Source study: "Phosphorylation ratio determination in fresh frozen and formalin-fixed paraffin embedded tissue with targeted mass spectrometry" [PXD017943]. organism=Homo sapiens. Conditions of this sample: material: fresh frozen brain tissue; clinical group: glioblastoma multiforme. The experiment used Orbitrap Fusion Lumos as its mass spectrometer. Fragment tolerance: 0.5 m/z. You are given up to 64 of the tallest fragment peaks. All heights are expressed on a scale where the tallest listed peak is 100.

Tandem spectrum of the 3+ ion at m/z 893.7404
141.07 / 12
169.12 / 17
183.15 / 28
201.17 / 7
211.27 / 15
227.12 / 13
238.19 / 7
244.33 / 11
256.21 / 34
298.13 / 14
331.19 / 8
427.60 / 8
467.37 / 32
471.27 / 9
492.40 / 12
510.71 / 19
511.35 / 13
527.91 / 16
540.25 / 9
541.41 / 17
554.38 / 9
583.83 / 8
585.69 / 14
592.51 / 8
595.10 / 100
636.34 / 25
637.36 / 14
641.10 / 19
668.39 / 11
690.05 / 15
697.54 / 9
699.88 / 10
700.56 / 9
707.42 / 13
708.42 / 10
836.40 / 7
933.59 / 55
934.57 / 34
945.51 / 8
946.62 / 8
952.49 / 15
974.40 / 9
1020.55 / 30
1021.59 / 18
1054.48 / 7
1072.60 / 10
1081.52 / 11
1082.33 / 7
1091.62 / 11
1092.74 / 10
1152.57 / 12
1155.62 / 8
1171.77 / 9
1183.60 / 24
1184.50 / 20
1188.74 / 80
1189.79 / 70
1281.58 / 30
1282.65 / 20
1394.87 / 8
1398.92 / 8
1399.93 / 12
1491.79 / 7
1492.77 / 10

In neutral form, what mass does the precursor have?
The value is 2678.199 Da, the product of (m/z − 1.00728) and 3.

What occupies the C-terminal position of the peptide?
Lysine, K.

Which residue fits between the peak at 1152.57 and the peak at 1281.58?
Taking the difference yields 129.01, in agreement with glutamate (E), residue mass 129.04.

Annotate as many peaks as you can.
595.10 y12²⁺ | 1188.74 y12 | 1189.79 y12+i | 933.59 y9 | 934.57 y9+i | 467.37 y9²⁺ or y14³⁺ | 1281.58 b11 | 1020.55 y10 | 636.34 y6 | 1183.60 b11-H3PO4 | 1184.50 b11-H3PO4+i | 1282.65 b11+i | 641.10 b12-H3PO4²⁺ | 541.41 b9²⁺ | 952.49 b8 | 690.05 b12²⁺ | 211.27 b2-NH3 | 637.36 y6+i | 707.42 y7 | 1152.57 b10 | 492.40 b9-H3PO4²⁺ | 1091.62 y11 | 668.39 b6-H3PO4 | 244.33 y2 | 1081.52 b9 | 699.88 y14²⁺ | 697.54 b13-H3PO4²⁺ | 540.25 b5-H3PO4 | 471.27 b4 | 592.51 b11-H3PO4²⁺ | 1398.92 y14 | 331.19 y3 | 836.40 y8 | 1491.79 b13 | 1054.48 b10-H3PO4 | 1082.33 b9+i

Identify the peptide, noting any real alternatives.
ARQDS(ph)QGEEAEPLPASPEAPAHSPK, probability 99%

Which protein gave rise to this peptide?
Protein dispatched homolog 2 (DISP2, A7MBM2), residues 1248 to 1272.

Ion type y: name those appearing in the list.
y2, y3, y6, y7, y8, y9, y10, y11, y12 and y14.